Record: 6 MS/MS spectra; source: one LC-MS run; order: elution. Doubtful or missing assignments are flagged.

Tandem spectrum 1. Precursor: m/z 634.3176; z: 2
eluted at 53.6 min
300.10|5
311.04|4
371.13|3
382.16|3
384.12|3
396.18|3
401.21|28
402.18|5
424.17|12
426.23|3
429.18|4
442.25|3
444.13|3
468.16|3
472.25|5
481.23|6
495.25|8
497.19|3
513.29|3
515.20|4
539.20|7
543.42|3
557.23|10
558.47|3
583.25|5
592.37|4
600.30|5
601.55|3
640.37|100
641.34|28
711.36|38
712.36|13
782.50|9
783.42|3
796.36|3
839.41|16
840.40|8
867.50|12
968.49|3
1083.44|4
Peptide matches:
* LADEGAAPAAPER - almost certain, 99%
Annotated peaks:
401.21 → y3
472.25 → y4
543.42 → y5
640.37 → y6
711.36 → y7
782.50 → y8
839.41 → y9
968.49 → y10
1083.44 → y11
300.10 → b3
429.18 → b4
557.23 → b6
796.36 → b9
867.50 → b10
384.12 → y3-NH3
468.16 → b5-H2O
539.20 → b6-H2O
600.30 → a7
402.18 → y3 M+1
641.34 → y6 M+1
712.36 → y7 M+1
783.42 → y8 M+1
840.40 → y9 M+1

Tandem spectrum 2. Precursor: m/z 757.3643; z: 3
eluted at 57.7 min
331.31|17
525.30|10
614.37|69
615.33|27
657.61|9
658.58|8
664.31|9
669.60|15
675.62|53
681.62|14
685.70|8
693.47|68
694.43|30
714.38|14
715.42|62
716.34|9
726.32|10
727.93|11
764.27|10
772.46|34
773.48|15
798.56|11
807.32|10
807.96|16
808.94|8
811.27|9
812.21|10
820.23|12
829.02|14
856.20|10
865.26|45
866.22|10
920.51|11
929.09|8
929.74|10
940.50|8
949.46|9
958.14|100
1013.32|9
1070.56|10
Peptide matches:
* LDQGQDSGRLDQGQGTPADGVR - highly likely, 90%
Annotated peaks:
331.31 → y3
614.37 → y6
715.42 → y7
772.46 → y8
764.27 → y15++
807.32 → y16++
865.26 → y17++
929.09 → y18++
681.62 → y20+++
1070.56 → b10
829.02 → b16++
798.56 → y16-H2O++
525.30 → b5-NH3
726.32 → b7-H2O
657.61 → y13++ or b12++
615.33 → y6 M+1
716.34 → y7 M+1
773.48 → y8 M+1

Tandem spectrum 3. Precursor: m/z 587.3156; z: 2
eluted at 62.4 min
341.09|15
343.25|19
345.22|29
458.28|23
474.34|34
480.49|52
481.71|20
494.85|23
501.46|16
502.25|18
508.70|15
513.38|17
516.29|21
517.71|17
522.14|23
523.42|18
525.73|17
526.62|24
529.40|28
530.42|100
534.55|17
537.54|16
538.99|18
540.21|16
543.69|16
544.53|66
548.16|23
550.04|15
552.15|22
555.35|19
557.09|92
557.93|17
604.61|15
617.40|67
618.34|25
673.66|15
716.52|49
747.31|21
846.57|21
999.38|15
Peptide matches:
* GADTGAGSLVLGR - about even, 40%
* other - about even, 60%
Annotated peaks:
523.42 → y11++
530.42 → b7
617.40 → b8
999.38 → b12
345.22 → b4 or y3
618.34 → b8 M+1

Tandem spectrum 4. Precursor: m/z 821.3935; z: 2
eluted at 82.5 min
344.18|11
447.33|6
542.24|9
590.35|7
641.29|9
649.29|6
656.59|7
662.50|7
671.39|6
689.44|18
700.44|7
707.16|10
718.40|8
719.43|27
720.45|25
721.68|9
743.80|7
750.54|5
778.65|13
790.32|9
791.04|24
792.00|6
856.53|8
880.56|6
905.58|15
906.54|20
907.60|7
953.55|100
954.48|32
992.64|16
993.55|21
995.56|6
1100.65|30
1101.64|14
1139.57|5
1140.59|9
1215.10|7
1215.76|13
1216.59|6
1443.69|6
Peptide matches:
* VVDLDFPNTTDSYR - highly likely, 90%
Annotated peaks:
641.29 → y5
856.53 → y7
953.55 → y8
1100.65 → y9
1215.76 → y10
1443.69 → y12
542.24 → b5
689.44 → b6
671.39 → b6-H2O
954.48 → y8 M+1
1101.64 → y9 M+1
1216.59 → y10 M+1

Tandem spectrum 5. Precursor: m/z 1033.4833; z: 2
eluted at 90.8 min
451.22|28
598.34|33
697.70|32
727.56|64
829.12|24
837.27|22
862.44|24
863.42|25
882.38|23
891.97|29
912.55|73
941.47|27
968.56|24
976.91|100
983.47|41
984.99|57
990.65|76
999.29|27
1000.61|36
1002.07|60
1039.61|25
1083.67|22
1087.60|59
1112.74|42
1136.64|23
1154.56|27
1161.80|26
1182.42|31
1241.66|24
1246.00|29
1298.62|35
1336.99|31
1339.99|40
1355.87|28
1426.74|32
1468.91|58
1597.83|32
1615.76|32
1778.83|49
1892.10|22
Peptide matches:
* (+42.01)-AAVGGAGNGAGEEAGGAEFYLR - almost certain, 99%
Annotated peaks:
598.34 → y4
727.56 → y5
912.55 → y8
983.47 → y9
1112.74 → y10
1241.66 → y11
1298.62 → y12
1426.74 → y14
1597.83 → y16
863.42 → y18++
891.97 → y19++
941.47 → y20++
976.91 → y21++
697.70 → b9
1083.67 → b13
1154.56 → b14
1468.91 → b18
1615.76 → b19
1778.83 → b20
1892.10 → b21
1136.64 → b14-H2O
451.22 → y3 or b6-H2O

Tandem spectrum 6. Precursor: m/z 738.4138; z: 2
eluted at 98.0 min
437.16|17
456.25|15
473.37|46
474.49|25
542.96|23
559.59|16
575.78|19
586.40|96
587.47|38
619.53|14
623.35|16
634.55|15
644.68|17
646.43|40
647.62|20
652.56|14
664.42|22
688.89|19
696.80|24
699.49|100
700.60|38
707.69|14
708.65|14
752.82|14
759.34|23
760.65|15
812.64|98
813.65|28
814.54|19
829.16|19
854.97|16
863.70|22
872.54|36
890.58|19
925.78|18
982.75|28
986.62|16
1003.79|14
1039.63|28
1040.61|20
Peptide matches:
* YGTDGGLLLLQLGR - almost certain, 99%
Annotated peaks:
473.37 → y4
586.40 → y5
699.49 → y6
812.64 → y7
925.78 → y8
982.75 → y9
1039.63 → y10
437.16 → b4
664.42 → b7
890.58 → b9
1003.79 → b10
646.43 → b7-H2O
872.54 → b9-H2O
587.47 → y5 M+1
647.62 → b7-H2O M+1
700.60 → y6 M+1
813.65 → y7 M+1
1040.61 → y10 M+1

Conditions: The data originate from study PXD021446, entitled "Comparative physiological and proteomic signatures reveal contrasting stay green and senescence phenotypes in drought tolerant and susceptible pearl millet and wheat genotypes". Species listed for the study: Triticum aestivum and [Pennisetum] glaucum subsp. monodii. Comparative physiological and proteomic study of drought stress responses in drought-tolerant and susceptible genotypes of pearl millet (843-22B, ICTP8203) and wheat (White Fife, TRI 5630). Roots, leaves and seeds were collected from well-watered control and drought-stressed plants with four biological replicates per condition to define stay-green and senescence proteome signatures. Recorded for this sample: extract: total protein, SDS-PAGE pre-fractionated, in-gel tryptic digest. The digest was prepared with trypsin. Run on LTQ Orbitrap Elite, fragmented with CID. Fragment masses are of low resolution, good to about 0.5 m/z.